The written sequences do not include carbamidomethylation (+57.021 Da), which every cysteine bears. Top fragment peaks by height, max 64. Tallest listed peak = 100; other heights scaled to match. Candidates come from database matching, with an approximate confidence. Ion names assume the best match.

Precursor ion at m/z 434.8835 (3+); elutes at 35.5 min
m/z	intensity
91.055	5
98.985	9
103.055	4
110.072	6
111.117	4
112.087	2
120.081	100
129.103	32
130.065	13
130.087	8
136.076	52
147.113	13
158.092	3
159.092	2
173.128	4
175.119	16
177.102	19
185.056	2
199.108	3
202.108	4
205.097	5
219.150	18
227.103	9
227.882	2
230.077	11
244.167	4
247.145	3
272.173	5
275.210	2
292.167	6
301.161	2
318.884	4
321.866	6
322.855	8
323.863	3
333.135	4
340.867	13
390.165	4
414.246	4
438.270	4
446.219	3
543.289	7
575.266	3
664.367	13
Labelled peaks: {"y1 +K": 147.11, "y2 +K": 275.21, "y3 +Y": 438.27, "y5 +PE": 664.37, "b2 +FV": 247.15, "y1-H2O": 129.10, "y1-NH3": 130.09, "a2": 219.15, "internal PE-CO": 199.11, "internal PE": 227.10, "internal DN": 230.08, "internal YK": 292.17, "internal YPE": 390.17, "imm. F": 120.08, "imm. Y": 136.08}
Peptide: FVDNYPEYKK (confidence 98%)
Modified residues: none | Chemical formula: C62H87N13O18 | Precursor mass error: -0.4 ppm | Cleavages seen: 5 of 9 | Protein match: Vacuolar protein sorting-associated protein 45 homolog (VPS45, O49048) | Protein positions: 323-332 | Measured neutral mass: 1301.629 Da | Order not fixed by the main ion series: F1-V2, D3-Y5, P6-E7

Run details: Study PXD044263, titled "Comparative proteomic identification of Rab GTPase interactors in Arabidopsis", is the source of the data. This one is from Arabidopsis thaliana. The sample: strain: Col-0; material: roots; treatment: naphthyl acetic acid; dose: 5 µM; time: 3 days after treatment (17 days growth); medium: 0.3x Murashige and Skoog, 1% sucrose, liquid; extract: anti-GFP co-immunoprecipitation of crosslinked microsomes. The protease used was trypsin. Instrument used: Q Exactive.